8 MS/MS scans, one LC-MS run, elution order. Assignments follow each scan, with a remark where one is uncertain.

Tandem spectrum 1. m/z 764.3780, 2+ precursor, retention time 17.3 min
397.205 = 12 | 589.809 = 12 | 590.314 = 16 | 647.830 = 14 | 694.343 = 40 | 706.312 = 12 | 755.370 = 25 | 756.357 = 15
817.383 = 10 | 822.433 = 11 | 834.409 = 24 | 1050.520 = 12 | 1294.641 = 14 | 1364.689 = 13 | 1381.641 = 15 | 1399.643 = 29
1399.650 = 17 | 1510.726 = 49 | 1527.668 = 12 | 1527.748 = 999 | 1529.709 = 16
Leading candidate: YADKNNKPAEYSK (fairly high)
Modifications: none
Mass error: +3.2 ppm
Bonds covered: 7 of 12
Marked peaks:
ion	m/z
y_3	397.205
y_10²⁺	589.809
y_10²⁺ iso1	590.314
y_6	694.343
b_6	706.312
precursor-H2O²⁺	755.370
b_7-NH3	817.383
y_7	822.433
b_7	834.409
y_9	1050.520
y_12	1364.689
b_12	1381.641
precursor	1527.748

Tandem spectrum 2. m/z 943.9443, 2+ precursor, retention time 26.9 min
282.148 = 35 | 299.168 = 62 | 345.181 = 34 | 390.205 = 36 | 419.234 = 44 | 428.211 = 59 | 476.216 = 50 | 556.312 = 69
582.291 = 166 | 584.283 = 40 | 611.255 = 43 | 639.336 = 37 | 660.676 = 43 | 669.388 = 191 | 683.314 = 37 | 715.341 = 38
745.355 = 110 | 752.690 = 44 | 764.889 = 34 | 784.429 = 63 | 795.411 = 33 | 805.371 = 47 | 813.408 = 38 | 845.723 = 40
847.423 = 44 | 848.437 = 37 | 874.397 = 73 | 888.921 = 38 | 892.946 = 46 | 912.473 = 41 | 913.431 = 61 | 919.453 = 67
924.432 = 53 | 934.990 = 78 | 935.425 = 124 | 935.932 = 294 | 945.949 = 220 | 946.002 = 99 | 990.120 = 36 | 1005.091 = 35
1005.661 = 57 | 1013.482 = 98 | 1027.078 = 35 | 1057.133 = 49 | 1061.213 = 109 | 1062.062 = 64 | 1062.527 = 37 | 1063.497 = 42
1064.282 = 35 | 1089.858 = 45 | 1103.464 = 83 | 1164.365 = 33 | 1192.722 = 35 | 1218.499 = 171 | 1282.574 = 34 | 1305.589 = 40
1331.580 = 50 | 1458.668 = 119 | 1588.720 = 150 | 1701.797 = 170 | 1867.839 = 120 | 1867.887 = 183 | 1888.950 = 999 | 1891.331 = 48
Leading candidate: NAIEKIDNDQ[+0.9840]YYGQSK (high)
Modifications: deamidation on Q10
Mass error: +2.5 ppm
Bonds covered: 9 of 15
Marked peaks:
ion	m/z
b_3-NH3	282.148
b_3	299.168
y_3-NH3	345.181
b_4	428.211
b_5	556.312
y_5	582.291
b_6	669.388
y_6	745.355
b_7	784.429
y_7	874.397
precursor-NH3²⁺	935.425
b_9	1013.482
y_9	1103.464
y_10	1218.499
b_11	1305.589
y_11	1331.580
y_13	1588.720
y_14	1701.797

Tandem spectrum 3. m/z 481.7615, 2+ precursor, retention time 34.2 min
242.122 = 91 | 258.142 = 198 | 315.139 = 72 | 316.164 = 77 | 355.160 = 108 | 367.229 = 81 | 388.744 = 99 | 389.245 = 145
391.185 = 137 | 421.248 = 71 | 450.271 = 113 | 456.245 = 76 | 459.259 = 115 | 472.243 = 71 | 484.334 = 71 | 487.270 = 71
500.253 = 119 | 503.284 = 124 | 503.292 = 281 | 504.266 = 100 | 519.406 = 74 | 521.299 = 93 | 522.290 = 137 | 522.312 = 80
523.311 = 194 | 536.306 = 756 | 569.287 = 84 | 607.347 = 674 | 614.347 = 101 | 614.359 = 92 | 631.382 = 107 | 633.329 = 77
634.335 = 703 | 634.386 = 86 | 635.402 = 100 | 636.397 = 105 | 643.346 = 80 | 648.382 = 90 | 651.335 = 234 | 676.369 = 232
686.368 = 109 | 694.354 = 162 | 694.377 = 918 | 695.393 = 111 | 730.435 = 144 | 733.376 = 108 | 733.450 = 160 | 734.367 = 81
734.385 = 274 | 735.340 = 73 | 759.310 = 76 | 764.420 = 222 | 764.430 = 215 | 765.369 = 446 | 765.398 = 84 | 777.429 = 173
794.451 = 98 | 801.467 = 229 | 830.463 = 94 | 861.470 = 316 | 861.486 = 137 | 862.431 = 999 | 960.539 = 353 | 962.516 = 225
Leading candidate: TPLFIDQ[+0.9840]K (medium)
Marked peaks:
ion	m/z
y_3	391.185
b_4	459.259
y_4	504.266
y_5-H2O	633.329
y_5	651.335
y_6	764.420
y_7	861.470
precursor	962.516

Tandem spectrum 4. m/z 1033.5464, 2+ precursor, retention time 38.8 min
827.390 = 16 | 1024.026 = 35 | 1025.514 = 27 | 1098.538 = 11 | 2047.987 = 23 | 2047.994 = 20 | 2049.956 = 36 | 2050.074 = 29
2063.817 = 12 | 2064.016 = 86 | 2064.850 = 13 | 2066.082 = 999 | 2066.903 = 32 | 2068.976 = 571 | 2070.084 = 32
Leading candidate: LKQINQ[+0.9840]ELASLSTQYSNK (very low) / LKQ[+0.9840]INQELASLSTQYSNK (very low) / LKQINQELASLSTQYSNK at M+1 (very low) / LKQIN[+0.9840]QELASLSTQYSNK (very low)
Marked peaks (best match):
ion	m/z
y_7	827.390
y_10	1098.538
precursor	2066.082

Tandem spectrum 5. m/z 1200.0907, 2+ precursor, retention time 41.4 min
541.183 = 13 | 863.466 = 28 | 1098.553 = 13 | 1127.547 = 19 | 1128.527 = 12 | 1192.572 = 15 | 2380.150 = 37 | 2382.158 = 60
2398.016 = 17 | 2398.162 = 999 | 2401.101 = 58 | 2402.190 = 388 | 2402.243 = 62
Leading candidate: not identified

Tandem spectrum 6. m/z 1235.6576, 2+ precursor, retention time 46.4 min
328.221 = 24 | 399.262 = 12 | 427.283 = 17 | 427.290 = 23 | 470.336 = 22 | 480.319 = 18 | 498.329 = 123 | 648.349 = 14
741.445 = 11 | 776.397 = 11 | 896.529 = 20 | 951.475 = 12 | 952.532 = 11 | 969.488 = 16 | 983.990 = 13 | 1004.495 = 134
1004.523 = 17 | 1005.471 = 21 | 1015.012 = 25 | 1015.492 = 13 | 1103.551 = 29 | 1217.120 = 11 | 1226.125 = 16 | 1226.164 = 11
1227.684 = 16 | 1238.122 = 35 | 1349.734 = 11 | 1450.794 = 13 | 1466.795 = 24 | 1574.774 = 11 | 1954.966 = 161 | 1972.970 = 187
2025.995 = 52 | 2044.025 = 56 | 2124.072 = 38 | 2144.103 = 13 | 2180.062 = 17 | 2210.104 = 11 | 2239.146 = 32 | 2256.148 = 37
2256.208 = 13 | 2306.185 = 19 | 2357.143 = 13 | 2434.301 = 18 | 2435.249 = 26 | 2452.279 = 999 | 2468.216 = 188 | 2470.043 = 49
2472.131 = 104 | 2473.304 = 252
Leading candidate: TLIVAPQTAGC[+57.0215]VGVVPMQC[+57.0215]LQ[+0.9840]VK (medium) / TLIVAPQTAGC[+57.0215]VGVVPMQ[+0.9840]C[+57.0215]LQVK (very low)
Same sequence; the site is what is uncertain.
Protein's organism: Chryseobacterium nematophagum
Marked peaks (best match):
ion	m/z
b_3	328.221
b_4	427.290
a_5	470.336
b_5-H2O	480.319
b_5	498.329
y_5	648.349
y_6	776.397
b_10	952.532
y_8	1004.495
y_9	1103.551
b_14-H2O	1349.734
b_15	1466.795
y_18-H2O	1954.966
y_18	1972.970
y_19-H2O	2025.995
y_19	2044.025
y_21-NH3	2239.146
y_21	2256.148
b_22-H2O	2306.185

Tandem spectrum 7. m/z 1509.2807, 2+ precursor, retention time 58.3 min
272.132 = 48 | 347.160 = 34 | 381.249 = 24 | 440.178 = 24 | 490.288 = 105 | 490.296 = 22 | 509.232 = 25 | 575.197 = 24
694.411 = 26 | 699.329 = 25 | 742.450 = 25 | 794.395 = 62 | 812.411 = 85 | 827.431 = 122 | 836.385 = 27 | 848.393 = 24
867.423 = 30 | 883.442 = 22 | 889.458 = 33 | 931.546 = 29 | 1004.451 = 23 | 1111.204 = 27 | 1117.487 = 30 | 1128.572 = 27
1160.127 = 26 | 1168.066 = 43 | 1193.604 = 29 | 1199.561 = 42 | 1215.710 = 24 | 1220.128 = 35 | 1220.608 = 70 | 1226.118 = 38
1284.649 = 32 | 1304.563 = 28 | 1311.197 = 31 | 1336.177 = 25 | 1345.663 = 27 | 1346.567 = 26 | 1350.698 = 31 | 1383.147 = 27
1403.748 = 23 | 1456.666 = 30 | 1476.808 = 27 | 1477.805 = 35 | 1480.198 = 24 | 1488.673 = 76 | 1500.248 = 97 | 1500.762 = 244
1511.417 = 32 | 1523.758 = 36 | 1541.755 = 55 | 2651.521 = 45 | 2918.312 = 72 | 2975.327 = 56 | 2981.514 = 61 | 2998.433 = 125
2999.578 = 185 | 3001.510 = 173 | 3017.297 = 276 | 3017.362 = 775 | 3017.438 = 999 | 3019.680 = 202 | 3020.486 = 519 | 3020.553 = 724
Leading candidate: QQEAEIISIANNTQ[+0.9840]PATFENTIITLEK (very low) / QQEAEIISIAN[+0.9840]NTQPATFENTIITLEK (very low) / QQEAEIISIANN[+0.9840]TQPATFENTIITLEK (very low)
Same sequence; the site is what is uncertain.
Marked peaks (best match):
ion	m/z
b_4-NH3	440.178
y_4	490.288
b_6	699.329
b_7-H2O	794.395
b_7	812.411
y_8	931.546
y_21²⁺	1160.127
y_13	1476.808
y_13 iso1	1477.805
precursor-H2O²⁺	1500.248
precursor-NH3²⁺	1500.762
b_14-H2O	1523.758
b_14	1541.755

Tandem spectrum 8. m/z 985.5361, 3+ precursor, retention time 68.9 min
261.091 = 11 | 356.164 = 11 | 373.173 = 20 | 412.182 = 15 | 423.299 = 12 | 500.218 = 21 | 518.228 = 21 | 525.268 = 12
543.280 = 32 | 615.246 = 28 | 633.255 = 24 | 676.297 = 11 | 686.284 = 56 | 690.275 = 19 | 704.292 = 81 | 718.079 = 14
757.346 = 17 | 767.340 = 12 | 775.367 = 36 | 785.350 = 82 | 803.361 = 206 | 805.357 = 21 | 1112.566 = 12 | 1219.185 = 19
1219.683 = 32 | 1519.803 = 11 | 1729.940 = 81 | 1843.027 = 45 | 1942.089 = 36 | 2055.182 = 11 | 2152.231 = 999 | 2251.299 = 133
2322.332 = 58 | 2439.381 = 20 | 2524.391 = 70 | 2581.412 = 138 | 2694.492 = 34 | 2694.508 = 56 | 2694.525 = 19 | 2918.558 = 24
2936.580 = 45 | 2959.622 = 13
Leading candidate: EMLGSN[+0.9840]AVPIVLPIGAEEDFKGVVDLIK (fairly high)
Modifications: deamidation on N6
Mass error: +4.8 ppm
Bonds covered: 12 of 27
Protein's organism: Chryseobacterium nematophagum
Marked peaks:
ion	m/z
b_2	261.091
b_3-H2O	356.164
LGSN[+0.9840] internal	373.173
PIVL internal	423.299
b_5-H2O	500.218
b_5	518.228
b_6-H2O	615.246
b_6	633.255
a_7	676.297
b_7-H2O	686.284
b_7	704.292
a_8	775.367
b_8-H2O	785.350
b_8	803.361
b_11	1112.566
y_23²⁺	1219.185
y_23²⁺ iso1	1219.683
y_14	1519.803
y_16	1729.940
y_17	1843.027
y_18	1942.089
y_19	2055.182
y_20	2152.231
y_21	2251.299
y_22	2322.332
y_24	2524.391
y_25	2581.412
y_26	2694.492

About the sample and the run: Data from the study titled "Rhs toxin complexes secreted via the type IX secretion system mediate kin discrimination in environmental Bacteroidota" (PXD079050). Sample species: Chryseobacterium nematophagum. Proteins were proteolysed with trypsin. Acquired on timsTOF HT.